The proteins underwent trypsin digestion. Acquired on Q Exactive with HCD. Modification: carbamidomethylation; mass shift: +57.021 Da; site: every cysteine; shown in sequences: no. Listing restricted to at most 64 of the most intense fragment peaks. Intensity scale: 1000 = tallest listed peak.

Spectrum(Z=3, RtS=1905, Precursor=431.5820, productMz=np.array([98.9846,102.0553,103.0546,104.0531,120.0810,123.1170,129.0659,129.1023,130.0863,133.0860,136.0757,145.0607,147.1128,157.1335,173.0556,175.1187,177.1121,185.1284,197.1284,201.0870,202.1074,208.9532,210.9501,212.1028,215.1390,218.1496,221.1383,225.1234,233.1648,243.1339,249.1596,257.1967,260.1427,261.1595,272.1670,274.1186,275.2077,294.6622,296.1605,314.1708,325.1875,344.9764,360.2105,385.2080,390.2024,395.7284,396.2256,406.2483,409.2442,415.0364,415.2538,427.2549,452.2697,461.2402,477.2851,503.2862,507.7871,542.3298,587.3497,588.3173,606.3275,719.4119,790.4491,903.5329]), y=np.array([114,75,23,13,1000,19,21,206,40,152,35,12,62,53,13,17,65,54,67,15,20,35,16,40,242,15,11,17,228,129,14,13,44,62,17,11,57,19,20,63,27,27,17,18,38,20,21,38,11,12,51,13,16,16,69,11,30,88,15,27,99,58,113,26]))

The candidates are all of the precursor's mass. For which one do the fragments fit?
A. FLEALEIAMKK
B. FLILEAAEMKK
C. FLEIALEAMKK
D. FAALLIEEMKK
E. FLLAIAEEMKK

Answer: C

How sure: 0.99
Ions assigned: y1+ (147.1128) | y2+ (275.2077) | y3+ (406.2483) | y4+ (477.2851) | y5+ (606.3275) | y6+ (719.4119) | y6++ (360.2105) | y7+ (790.4491) | y7++ (395.7284) | y8+ (903.5329) | y8++ (452.2697) | b2+ (261.1595) | b3+ (390.2024) | b4+ (503.2862) | y1-H2O+ (129.1023) | y1-NH3+ (130.0863) | y2-H2O+ (257.1967) | y5-H2O+ (588.3173) | y5-H2O++ (294.6622) | y9-H2O++ (507.7871) | a2+ (233.1648) | int IA-CO (157.1335) | int IA (185.1284) | int EA (201.0870) | int LE-CO (215.1390) | int LE-H2O (225.1234) | int LE (243.1339) | int MK (260.1427) | int EIA-H2O (296.1605) | int EIA (314.1708) | int ALEA (385.2080) | int LEIA (427.2549) | imm E (102.0553) | imm M (104.0531) | imm F (120.0810)